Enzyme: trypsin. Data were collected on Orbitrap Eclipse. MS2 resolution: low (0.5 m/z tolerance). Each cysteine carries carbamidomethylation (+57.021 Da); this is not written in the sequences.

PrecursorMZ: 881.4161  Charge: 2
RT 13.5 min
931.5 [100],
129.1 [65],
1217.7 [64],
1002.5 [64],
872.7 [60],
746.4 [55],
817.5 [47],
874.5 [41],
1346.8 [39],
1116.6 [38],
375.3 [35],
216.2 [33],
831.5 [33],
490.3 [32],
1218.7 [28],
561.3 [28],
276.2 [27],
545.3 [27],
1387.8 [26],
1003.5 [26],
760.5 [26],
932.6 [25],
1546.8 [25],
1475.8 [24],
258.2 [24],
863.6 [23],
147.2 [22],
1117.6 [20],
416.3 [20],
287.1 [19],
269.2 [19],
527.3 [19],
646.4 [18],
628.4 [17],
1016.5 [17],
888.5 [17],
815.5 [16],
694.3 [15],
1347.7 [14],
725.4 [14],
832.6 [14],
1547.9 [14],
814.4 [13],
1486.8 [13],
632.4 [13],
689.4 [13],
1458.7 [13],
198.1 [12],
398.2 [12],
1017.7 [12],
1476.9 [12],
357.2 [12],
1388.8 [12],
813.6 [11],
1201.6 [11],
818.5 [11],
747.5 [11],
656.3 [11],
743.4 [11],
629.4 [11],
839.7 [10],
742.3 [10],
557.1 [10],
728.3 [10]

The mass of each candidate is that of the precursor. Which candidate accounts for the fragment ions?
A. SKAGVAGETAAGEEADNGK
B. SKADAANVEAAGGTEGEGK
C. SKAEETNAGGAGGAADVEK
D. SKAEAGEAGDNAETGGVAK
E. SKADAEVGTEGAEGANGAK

SKAEETNAGGAGGAADVEK, labeled C.

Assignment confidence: 99%
Marked peaks:
- 147.2: y1
- 198.1: b2-18
- 216.2: b2
- 258.2: y2-18
- 269.2: b3-18
- 276.2: y2
- 287.1: b3
- 375.3: y3
- 398.2: b4-18
- 416.3: b4
- 490.3: y4
- 527.3: b5-18
- 545.3: b5
- 561.3: y5
- 628.4: b6-18
- 632.4: y6
- 646.4: b6
- 689.4: y7
- 743.4: b7-17
- 746.4: y8
- 747.5: y8 iso1
- 760.5: b7
- 813.6: b8-18
- 814.4: b8-17
- 817.5: y9
- 818.5: y9 iso1
- 831.5: b8
- 832.6: b8 iso1
- 872.7: precursor-18^2
- 874.5: y10
- 888.5: b9
- 931.5: y11
- 932.6: y11 iso1
- 1002.5: y12
- 1003.5: y12 iso1
- 1016.5: b11
- 1017.7: b11 iso1
- 1116.6: y13
- 1117.6: y13 iso1
- 1201.6: b14
- 1217.7: y14
- 1218.7: y14 iso1
- 1346.8: y15
- 1347.7: y15 iso1
- 1387.8: b16
- 1388.8: b16 iso1
- 1458.7: y16-17 or a17
- 1475.8: y16
- 1476.9: y16 iso1
- 1486.8: b17
- 1546.8: y17
- 1547.9: y17 iso1